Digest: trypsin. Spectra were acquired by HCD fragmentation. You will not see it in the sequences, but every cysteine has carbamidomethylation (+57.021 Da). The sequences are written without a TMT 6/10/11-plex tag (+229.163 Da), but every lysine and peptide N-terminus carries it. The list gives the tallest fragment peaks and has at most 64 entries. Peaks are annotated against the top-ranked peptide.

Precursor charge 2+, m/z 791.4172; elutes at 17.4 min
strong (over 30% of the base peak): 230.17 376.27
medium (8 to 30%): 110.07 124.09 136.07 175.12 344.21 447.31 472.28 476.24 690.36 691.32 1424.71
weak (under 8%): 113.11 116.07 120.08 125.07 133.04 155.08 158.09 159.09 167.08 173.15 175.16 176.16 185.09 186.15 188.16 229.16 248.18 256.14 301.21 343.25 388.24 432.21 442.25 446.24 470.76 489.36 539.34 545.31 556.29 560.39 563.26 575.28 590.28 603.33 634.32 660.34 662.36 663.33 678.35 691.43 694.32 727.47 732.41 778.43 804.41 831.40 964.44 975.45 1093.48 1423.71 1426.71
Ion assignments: 376.27 [y1], 489.36 [y2], 778.43 [y4], 476.24 [b2], 563.26 [b3], 691.32 [b4], 804.41 [b5], 964.44 [b6], 1093.48 [b7], 663.33 [a4], 133.04 [imm C(cam)], 230.17 [cleaved tag]
Call: MDSQICELK (0.99)
Formula: C61[13C]8H118N14[15N]2O21S2; Calculated monoisotopic mass: 1580.8308 Da; Matched intensity: 37%; Bond coverage: 7 of 8; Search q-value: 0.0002; Measured neutral mass: 1580.820 Da; Order not fixed by the main ion series: M1-D2